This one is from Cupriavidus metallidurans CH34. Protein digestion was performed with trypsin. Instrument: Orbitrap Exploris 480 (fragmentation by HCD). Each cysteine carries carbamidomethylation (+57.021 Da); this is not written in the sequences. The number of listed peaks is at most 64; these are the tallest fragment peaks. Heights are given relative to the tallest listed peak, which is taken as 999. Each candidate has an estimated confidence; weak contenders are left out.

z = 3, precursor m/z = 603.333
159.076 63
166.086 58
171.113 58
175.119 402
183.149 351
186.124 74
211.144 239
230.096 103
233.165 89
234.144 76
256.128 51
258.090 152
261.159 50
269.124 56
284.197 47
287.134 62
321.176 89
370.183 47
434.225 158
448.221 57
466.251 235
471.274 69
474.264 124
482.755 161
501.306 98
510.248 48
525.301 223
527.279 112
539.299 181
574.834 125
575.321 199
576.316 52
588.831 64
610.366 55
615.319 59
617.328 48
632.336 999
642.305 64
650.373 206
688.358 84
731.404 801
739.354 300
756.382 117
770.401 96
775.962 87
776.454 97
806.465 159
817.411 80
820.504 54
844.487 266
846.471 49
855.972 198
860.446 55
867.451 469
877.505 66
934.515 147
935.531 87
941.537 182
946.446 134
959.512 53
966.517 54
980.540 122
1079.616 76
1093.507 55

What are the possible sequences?
PCLRPDKPLVGTGIER (firm)

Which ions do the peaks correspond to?
175.12,y1
474.26,y4
575.32,y5
632.34,y6
731.40,y7
844.49,y8
941.54,y9
471.27,y9^2
775.96,y14^2
855.97,y15^2
258.09,b2
527.28,b4
739.35,b6
370.18,b6^2
867.45,b7
434.23,b7^2
482.76,b8^2
539.30,b9^2
588.83,b10^2
287.13,y2-NH3
510.25,b4-NH3
230.10,a2
159.08,GT internal
171.11,GI internal
183.15,PL-CO internal
211.14,PL internal
525.30,PLVGTG internal